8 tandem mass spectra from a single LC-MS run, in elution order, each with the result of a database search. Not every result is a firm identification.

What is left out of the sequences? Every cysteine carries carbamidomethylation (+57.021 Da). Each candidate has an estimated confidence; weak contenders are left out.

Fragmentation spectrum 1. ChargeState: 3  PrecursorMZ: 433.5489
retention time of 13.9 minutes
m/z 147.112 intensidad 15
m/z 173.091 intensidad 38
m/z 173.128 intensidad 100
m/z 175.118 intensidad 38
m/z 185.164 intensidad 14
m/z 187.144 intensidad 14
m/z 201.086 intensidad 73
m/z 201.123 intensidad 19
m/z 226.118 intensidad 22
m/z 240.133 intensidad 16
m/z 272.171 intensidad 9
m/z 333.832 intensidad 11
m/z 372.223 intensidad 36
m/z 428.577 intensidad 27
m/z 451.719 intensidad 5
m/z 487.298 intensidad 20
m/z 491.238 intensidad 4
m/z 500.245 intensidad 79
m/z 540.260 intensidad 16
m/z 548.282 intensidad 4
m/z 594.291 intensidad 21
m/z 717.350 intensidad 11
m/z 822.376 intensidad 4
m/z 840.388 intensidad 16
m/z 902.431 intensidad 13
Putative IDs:
1. AEVPGQDN(deam)SKPR [95%]
Molecular formula: C53H87N17O21
Matched intensity: 48%
Neutral mass: 1297.625 Da
Order taken from the database: A1-E2, G5-Q6, D7-N8, S9-K10
Fragment ions:
m/z 147.112 intensidad 15 [unassigned]
m/z 173.091 intensidad 38 [a2]
m/z 173.128 intensidad 100 [unassigned]
m/z 175.118 intensidad 38 [y1]
m/z 185.164 intensidad 14 [unassigned]
m/z 187.144 intensidad 14 [unassigned]
m/z 201.086 intensidad 73 [b2]
m/z 201.123 intensidad 19 [unassigned]
m/z 226.118 intensidad 22 [unassigned]
m/z 240.133 intensidad 16 [unassigned]
m/z 272.171 intensidad 9 [y2]
m/z 333.832 intensidad 11 [y9+++]
m/z 372.223 intensidad 36 [unassigned]
m/z 428.577 intensidad 27 [unassigned]
m/z 451.719 intensidad 5 [y8++]
m/z 487.298 intensidad 20 [y4]
m/z 491.238 intensidad 4 [y9-H2O++]
m/z 500.245 intensidad 79 [y9++]
m/z 540.260 intensidad 16 [unassigned]
m/z 548.282 intensidad 4 [unassigned]
m/z 594.291 intensidad 21 [unassigned]
m/z 717.350 intensidad 11 [y6]
m/z 822.376 intensidad 4 [unassigned]
m/z 840.388 intensidad 16 [unassigned]
m/z 902.431 intensidad 13 [y8]

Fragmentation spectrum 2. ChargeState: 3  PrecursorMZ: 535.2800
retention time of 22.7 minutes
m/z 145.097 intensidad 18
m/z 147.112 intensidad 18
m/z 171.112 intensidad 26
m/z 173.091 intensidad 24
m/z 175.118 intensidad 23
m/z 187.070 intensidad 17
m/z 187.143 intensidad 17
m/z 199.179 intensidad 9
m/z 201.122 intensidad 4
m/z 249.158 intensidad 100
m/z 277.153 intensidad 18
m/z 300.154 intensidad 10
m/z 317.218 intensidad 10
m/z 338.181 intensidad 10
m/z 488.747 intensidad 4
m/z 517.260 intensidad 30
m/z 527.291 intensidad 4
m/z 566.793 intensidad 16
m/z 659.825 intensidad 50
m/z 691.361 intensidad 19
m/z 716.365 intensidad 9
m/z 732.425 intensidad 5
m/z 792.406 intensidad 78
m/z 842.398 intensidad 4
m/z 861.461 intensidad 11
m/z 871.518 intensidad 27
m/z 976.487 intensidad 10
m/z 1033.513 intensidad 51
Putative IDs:
1. ATIGEVGN(deam)EEQSLKK [98%]
Molecular formula: C67H114N18O27
Matched intensity: 41%
Neutral mass: 1602.818 Da
Order taken from the database: A1-T2, G4-E5, E10-K14
Fragment ions:
m/z 145.097 intensidad 18 [a2]
m/z 147.112 intensidad 18 [y1]
m/z 171.112 intensidad 26 [unassigned]
m/z 173.091 intensidad 24 [b2]
m/z 175.118 intensidad 23 [unassigned]
m/z 187.070 intensidad 17 [unassigned]
m/z 187.143 intensidad 17 [unassigned]
m/z 199.179 intensidad 9 [unassigned]
m/z 201.122 intensidad 4 [unassigned]
m/z 249.158 intensidad 100 [unassigned]
m/z 277.153 intensidad 18 [unassigned]
m/z 300.154 intensidad 10 [IGE internal]
m/z 317.218 intensidad 10 [unassigned]
m/z 338.181 intensidad 10 [unassigned]
m/z 488.747 intensidad 4 [y8++]
m/z 517.260 intensidad 30 [y9++]
m/z 527.291 intensidad 4 [unassigned]
m/z 566.793 intensidad 16 [y10++]
m/z 659.825 intensidad 50 [y12++]
m/z 691.361 intensidad 19 [unassigned]
m/z 716.365 intensidad 9 [y13++]
m/z 732.425 intensidad 5 [y6]
m/z 792.406 intensidad 78 [unassigned]
m/z 842.398 intensidad 4 [unassigned]
m/z 861.461 intensidad 11 [y7]
m/z 871.518 intensidad 27 [unassigned]
m/z 976.487 intensidad 10 [y8]
m/z 1033.513 intensidad 51 [y9]

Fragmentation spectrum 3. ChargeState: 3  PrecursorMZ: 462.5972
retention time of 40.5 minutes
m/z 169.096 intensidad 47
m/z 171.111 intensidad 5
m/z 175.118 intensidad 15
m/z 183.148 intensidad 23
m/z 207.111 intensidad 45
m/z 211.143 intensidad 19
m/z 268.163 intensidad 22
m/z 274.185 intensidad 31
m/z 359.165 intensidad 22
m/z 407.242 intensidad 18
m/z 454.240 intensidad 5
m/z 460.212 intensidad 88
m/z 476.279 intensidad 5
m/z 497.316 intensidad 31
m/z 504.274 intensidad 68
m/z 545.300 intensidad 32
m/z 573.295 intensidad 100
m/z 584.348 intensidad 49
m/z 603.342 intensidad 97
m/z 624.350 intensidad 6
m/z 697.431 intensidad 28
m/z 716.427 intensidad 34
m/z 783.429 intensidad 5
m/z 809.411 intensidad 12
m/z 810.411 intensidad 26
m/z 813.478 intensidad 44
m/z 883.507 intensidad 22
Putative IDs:
1. RSDTIPLVTQ(deam)VR [98%]
Molecular formula: C59H104N18O20
Matched intensity: 66%
Neutral mass: 1384.770 Da
Order taken from the database: R1-D3, T9-Q10
Fragment ions:
m/z 169.096 intensidad 47 [unassigned]
m/z 171.111 intensidad 5 [unassigned]
m/z 175.118 intensidad 15 [y1]
m/z 183.148 intensidad 23 [IP-CO internal]
m/z 207.111 intensidad 45 [unassigned]
m/z 211.143 intensidad 19 [IP internal]
m/z 268.163 intensidad 22 [unassigned]
m/z 274.185 intensidad 31 [y2]
m/z 359.165 intensidad 22 [b3]
m/z 407.242 intensidad 18 [y7++]
m/z 454.240 intensidad 5 [unassigned]
m/z 460.212 intensidad 88 [b4]
m/z 476.279 intensidad 5 [unassigned]
m/z 497.316 intensidad 31 [unassigned]
m/z 504.274 intensidad 68 [y4]
m/z 545.300 intensidad 32 [a5]
m/z 573.295 intensidad 100 [b5]
m/z 584.348 intensidad 49 [unassigned]
m/z 603.342 intensidad 97 [y5]
m/z 624.350 intensidad 6 [unassigned]
m/z 697.431 intensidad 28 [unassigned]
m/z 716.427 intensidad 34 [y6]
m/z 783.429 intensidad 5 [b7]
m/z 809.411 intensidad 12 [unassigned]
m/z 810.411 intensidad 26 [unassigned]
m/z 813.478 intensidad 44 [y7]
m/z 883.507 intensidad 22 [unassigned]

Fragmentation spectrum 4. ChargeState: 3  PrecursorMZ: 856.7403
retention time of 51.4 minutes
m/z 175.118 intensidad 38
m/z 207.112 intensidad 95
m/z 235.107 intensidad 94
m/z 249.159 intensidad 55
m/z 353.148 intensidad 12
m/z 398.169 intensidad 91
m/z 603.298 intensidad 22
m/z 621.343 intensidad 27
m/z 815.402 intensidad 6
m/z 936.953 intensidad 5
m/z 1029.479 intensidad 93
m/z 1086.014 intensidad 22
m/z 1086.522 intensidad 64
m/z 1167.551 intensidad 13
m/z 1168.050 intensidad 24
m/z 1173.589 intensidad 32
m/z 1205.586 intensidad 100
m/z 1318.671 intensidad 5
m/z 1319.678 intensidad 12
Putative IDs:
1. AYYIGEQDFYLPKDEN(deam)GNFKR [85%]
Molecular formula: C118H166N28O37
Matched intensity: 77%
Neutral mass: 2567.199 Da
Order taken from the database: A1-Y2, G5-Y10, P12-N16, G17-K20
Fragment ions:
m/z 175.118 intensidad 38 [y1]
m/z 207.112 intensidad 95 [a2]
m/z 235.107 intensidad 94 [b2]
m/z 249.159 intensidad 55 [unassigned]
m/z 353.148 intensidad 12 [unassigned]
m/z 398.169 intensidad 91 [b3]
m/z 603.298 intensidad 22 [y10++]
m/z 621.343 intensidad 27 [y5]
m/z 815.402 intensidad 6 [unassigned]
m/z 936.953 intensidad 5 [unassigned]
m/z 1029.479 intensidad 93 [y17++]
m/z 1086.014 intensidad 22 [y18++]
m/z 1086.522 intensidad 64 [unassigned]
m/z 1167.551 intensidad 13 [y19++]
m/z 1168.050 intensidad 24 [y19++ M+1]
m/z 1173.589 intensidad 32 [unassigned]
m/z 1205.586 intensidad 100 [y10]
m/z 1318.671 intensidad 5 [y11]
m/z 1319.678 intensidad 12 [unassigned]

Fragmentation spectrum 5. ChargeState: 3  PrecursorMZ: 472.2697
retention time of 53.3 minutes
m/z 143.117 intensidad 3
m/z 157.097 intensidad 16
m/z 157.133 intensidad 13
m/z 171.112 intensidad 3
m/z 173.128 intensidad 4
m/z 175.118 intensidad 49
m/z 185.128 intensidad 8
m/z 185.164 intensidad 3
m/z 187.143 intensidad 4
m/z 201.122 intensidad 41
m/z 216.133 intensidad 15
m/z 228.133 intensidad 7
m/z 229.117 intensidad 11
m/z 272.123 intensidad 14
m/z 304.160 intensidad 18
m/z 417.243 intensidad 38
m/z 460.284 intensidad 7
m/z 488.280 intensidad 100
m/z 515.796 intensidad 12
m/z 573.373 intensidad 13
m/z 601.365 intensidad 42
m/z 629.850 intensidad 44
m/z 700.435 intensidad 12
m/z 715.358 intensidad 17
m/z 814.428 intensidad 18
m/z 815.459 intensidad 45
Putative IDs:
1. GVDLSKDVLALQ(deam)R [99%]
Molecular formula: C61H107N17O21
Matched intensity: 93%
Neutral mass: 1413.787 Da
Order taken from the database: G1-V2, S5-K6
Fragment ions:
m/z 143.117 intensidad 3 [unassigned]
m/z 157.097 intensidad 16 [b2]
m/z 157.133 intensidad 13 [LA-CO internal]
m/z 171.112 intensidad 3 [unassigned]
m/z 173.128 intensidad 4 [LS-CO internal]
m/z 175.118 intensidad 49 [y1]
m/z 185.128 intensidad 8 [LA internal]
m/z 185.164 intensidad 3 [unassigned]
m/z 187.143 intensidad 4 [unassigned]
m/z 201.122 intensidad 41 [LS internal]
m/z 216.133 intensidad 15 [SK internal]
m/z 228.133 intensidad 7 [unassigned]
m/z 229.117 intensidad 11 [DL internal]
m/z 272.123 intensidad 14 [b3]
m/z 304.160 intensidad 18 [y2]
m/z 417.243 intensidad 38 [y3]
m/z 460.284 intensidad 7 [unassigned]
m/z 488.280 intensidad 100 [y4]
m/z 515.796 intensidad 12 [y9++]
m/z 573.373 intensidad 13 [unassigned]
m/z 601.365 intensidad 42 [y5]
m/z 629.850 intensidad 44 [y11++]
m/z 700.435 intensidad 12 [y6]
m/z 715.358 intensidad 17 [b7]
m/z 814.428 intensidad 18 [b8]
m/z 815.459 intensidad 45 [y7]

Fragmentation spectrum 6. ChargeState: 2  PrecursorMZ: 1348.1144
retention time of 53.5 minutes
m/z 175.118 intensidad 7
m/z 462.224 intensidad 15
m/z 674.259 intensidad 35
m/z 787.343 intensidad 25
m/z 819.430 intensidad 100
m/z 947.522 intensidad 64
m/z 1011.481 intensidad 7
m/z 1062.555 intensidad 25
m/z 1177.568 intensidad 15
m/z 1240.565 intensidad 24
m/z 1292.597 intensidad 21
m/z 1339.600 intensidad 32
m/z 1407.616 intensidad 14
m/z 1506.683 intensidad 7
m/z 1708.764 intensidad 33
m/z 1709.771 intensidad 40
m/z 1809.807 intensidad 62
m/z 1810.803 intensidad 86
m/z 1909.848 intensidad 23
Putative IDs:
1. TDAEAADLVTSDVDDN(deam)DKPFLTGER [99%]
Molecular formula: C112H175N29O48
Matched intensity: 93%
Neutral mass: 2694.214 Da
Order taken from the database: T1-D7, S11-D12, P19-L21, T22-E24
Fragment ions:
m/z 175.118 intensidad 7 [y1]
m/z 462.224 intensidad 15 [y4]
m/z 674.259 intensidad 35 [b7]
m/z 787.343 intensidad 25 [b8]
m/z 819.430 intensidad 100 [y7]
m/z 947.522 intensidad 64 [y8]
m/z 1011.481 intensidad 7 [y18++]
m/z 1062.555 intensidad 25 [y9]
m/z 1177.568 intensidad 15 [y10]
m/z 1240.565 intensidad 24 [unassigned]
m/z 1292.597 intensidad 21 [y11]
m/z 1339.600 intensidad 32 [precursor-NH3++]
m/z 1407.616 intensidad 14 [y12]
m/z 1506.683 intensidad 7 [y13]
m/z 1708.764 intensidad 33 [y15]
m/z 1709.771 intensidad 40 [y15 M+1]
m/z 1809.807 intensidad 62 [y16]
m/z 1810.803 intensidad 86 [y16 M+1]
m/z 1909.848 intensidad 23 [unassigned]

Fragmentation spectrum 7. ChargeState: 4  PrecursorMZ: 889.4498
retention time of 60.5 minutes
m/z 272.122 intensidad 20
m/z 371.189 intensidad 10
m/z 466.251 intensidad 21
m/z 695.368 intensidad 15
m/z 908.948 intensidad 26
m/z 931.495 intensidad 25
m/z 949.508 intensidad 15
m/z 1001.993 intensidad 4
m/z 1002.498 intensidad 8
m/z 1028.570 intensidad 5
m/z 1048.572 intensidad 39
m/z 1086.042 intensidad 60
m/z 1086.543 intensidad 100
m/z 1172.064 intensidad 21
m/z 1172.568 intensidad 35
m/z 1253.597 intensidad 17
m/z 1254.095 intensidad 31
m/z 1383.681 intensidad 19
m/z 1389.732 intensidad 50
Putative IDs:
1. RLVFSSSATVYGDPASVPIREDFPTGPTNPYGR selected as M+1 [60%]
Neutral mass: 3553.770 Da (M+1 peak)
Fragment ions:
m/z 272.122 intensidad 20 [unassigned]
m/z 371.189 intensidad 10 [unassigned]
m/z 466.251 intensidad 21 [b9-H2O++]
m/z 695.368 intensidad 15 [unassigned]
m/z 908.948 intensidad 26 [y16++]
m/z 931.495 intensidad 25 [b9-H2O]
m/z 949.508 intensidad 15 [b9]
m/z 1001.993 intensidad 4 [y18++]
m/z 1002.498 intensidad 8 [y18++ M+1]
m/z 1028.570 intensidad 5 [unassigned]
m/z 1048.572 intensidad 39 [b10]
m/z 1086.042 intensidad 60 [y20++]
m/z 1086.543 intensidad 100 [y20++ M+1]
m/z 1172.064 intensidad 21 [y22++]
m/z 1172.568 intensidad 35 [y22++ M+1]
m/z 1253.597 intensidad 17 [y23++]
m/z 1254.095 intensidad 31 [y23++ M+1]
m/z 1383.681 intensidad 19 [b13]
m/z 1389.732 intensidad 50 [unassigned]

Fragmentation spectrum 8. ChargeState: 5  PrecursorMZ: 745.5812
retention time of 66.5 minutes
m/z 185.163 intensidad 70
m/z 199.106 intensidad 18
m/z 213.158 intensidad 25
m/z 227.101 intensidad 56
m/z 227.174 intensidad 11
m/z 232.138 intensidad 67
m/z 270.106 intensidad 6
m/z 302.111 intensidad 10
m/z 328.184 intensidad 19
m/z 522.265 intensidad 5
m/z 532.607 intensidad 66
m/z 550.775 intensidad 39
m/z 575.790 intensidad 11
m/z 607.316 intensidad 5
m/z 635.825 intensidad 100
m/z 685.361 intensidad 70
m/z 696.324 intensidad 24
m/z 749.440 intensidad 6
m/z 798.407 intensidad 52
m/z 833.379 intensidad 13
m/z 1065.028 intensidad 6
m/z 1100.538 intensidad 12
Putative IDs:
1. VLDWFDGKLDDPDKAIVAEPEVGLGPLHTTFDGR selected as M+1 [90%]
Molecular formula: C169H256N42O53
Matched intensity: 94%
Neutral mass: 3722.870 Da (M+1 peak)
Order taken from the database: V1-L2, W4-G7, K8-E19, P20-E21, P26-H28, T29-D32, G33-R34
Fragment ions:
m/z 185.163 intensidad 70 [a2]
m/z 199.106 intensidad 18 [EP-CO internal]
m/z 213.158 intensidad 25 [b2]
m/z 227.101 intensidad 56 [EP internal]
m/z 227.174 intensidad 11 [unassigned]
m/z 232.138 intensidad 67 [y2]
m/z 270.106 intensidad 6 [unassigned]
m/z 302.111 intensidad 10 [DW internal]
m/z 328.184 intensidad 19 [b3]
m/z 522.265 intensidad 5 [y9++]
m/z 532.607 intensidad 66 [y15+++]
m/z 550.775 intensidad 39 [y10++]
m/z 575.790 intensidad 11 [unassigned]
m/z 607.316 intensidad 5 [y11++]
m/z 635.825 intensidad 100 [y12++]
m/z 685.361 intensidad 70 [y13++]
m/z 696.324 intensidad 24 [y6]
m/z 749.440 intensidad 6 [unassigned]
m/z 798.407 intensidad 52 [y15++]
m/z 833.379 intensidad 13 [b7]
m/z 1065.028 intensidad 6 [unassigned]
m/z 1100.538 intensidad 12 [y10]

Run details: Proteolytic enzyme: trypsin. Tandem mass spectra were obtained on Q Exactive.